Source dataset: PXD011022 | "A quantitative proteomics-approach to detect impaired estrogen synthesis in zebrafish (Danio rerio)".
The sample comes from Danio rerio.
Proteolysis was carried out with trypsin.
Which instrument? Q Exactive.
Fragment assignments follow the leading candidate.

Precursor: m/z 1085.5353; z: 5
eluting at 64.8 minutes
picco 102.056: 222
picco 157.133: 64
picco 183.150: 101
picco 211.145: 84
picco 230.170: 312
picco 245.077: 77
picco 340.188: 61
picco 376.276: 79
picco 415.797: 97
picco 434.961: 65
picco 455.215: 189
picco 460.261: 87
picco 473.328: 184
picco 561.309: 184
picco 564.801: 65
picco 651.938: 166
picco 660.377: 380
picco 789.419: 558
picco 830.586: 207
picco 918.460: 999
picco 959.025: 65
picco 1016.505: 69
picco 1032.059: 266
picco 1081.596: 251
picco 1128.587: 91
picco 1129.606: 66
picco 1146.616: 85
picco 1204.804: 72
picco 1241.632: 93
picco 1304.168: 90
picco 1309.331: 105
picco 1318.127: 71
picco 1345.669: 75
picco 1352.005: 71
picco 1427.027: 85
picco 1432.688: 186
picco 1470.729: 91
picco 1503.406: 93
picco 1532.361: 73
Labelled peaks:
ion	m/z
Imm-E	102.056
int. PI-CO	183.150
int. PI	211.145
cleaved tag	230.170
int. ED	245.077
int. EPI	340.188
y1	376.276
y3++	415.797
y5+++	434.961
int. VEEP	455.215
b2	460.261
y2	473.328
b3	561.309
y5++	651.938
b4	660.377
b5	789.419
y3	830.586
b6	918.460
y10-NH3++	959.025
y11++	1032.059
y12++	1081.596
y24+++	1241.632
y29+++	1432.688
Call: [TMT6plex]-TETVEEPIEDEAEAEK[TMT6plex]EEATEDEAEVEEEEEDK[TMT6plex]DK[TMT6plex]PK[TMT6plex]
Probability: 90%
PTMs: a TMT 6/10/11-plex tag on the N-terminus, a TMT 6/10/11-plex tag on K16, a TMT 6/10/11-plex tag on K33, a TMT 6/10/11-plex tag on K35 and a TMT 6/10/11-plex tag on K37
Bonds covered: 13 of 36
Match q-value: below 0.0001
Source protein: Endoplasmin (hsp90b1, Q7T3L3)
Location: 286-322
Taxon: Danio rerio
Precursor neutral mass: 5422.640 Da